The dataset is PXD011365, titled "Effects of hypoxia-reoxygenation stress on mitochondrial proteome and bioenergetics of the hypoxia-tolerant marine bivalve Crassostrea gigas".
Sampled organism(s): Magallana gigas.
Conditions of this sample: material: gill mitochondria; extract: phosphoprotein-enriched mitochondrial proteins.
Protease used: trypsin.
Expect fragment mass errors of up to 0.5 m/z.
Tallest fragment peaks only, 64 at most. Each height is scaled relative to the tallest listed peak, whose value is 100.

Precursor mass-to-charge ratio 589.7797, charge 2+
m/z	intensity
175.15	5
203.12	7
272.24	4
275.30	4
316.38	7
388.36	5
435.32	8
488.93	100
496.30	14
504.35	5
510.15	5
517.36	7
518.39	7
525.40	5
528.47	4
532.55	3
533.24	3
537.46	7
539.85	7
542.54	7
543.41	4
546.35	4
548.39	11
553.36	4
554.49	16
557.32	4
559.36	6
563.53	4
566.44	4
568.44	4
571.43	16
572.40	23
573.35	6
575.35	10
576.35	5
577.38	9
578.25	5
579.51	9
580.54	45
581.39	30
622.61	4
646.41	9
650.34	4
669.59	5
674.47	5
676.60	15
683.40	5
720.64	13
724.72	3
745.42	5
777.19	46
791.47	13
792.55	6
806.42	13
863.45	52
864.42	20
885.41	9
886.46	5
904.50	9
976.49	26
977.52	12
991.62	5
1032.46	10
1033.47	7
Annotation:
275.30  y2 +QK
388.36  y3 +L
517.36  y4 +E
646.41  y5 +E
806.42  y6 +C[Carbamidomethyl]
863.45  y7 +G
976.49  y8 +L
488.93  y8^2
554.49  y9^2 +M
203.12  b2 +AM
533.24  b5 +LGC[Carbamidomethyl]
791.47  b7 +EE
904.50  b8 +L
1032.46  b9 +Q
175.15  a2
580.54  precursor-H2O^2
792.55  b7 13C
864.42  y7 13C
977.52  y8 13C
1033.47  b9 13C
Leading candidate: AMLGC[Carbamidomethyl]EELQK
ID confidence: 99%
PTMs: carbamidomethylation on C5
Explained intensity: 50%
Bond coverage: 9 of 9
Precursor neutral mass: 1177.545 Da